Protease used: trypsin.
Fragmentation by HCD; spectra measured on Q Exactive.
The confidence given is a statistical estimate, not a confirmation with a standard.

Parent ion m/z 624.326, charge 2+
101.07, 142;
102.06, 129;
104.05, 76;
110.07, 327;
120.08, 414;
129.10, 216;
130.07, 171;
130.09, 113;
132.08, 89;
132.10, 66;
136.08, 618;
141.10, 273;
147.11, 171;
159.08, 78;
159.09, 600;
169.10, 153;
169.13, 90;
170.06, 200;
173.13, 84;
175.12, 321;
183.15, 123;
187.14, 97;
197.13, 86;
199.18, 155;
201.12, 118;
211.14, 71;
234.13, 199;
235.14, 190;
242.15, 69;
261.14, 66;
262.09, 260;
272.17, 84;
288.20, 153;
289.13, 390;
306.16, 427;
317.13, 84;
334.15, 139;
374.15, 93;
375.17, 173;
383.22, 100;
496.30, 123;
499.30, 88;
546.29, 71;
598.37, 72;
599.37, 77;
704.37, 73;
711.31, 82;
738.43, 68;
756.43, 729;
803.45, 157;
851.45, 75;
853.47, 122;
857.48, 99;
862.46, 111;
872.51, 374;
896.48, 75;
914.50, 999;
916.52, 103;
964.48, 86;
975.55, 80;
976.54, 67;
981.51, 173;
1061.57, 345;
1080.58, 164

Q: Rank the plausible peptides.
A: {"WFGTPIEELR": "99%"}

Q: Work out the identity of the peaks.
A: imm. E at 102.06; imm. F at 120.08; imm. W at 159.09; y1 at 175.12; y2 at 288.20; a2 at 306.16; b2 at 334.15; y4 at 546.29; y6 at 756.43; y8-H2O at 896.48; y8 at 914.50; y9 at 1061.57

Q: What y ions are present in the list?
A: y1, y2, y4, y6, y8 and y9.

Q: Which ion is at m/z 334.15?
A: That's b2 at m/z 334.15, in other words the first 2 residues (WF), charge 1+.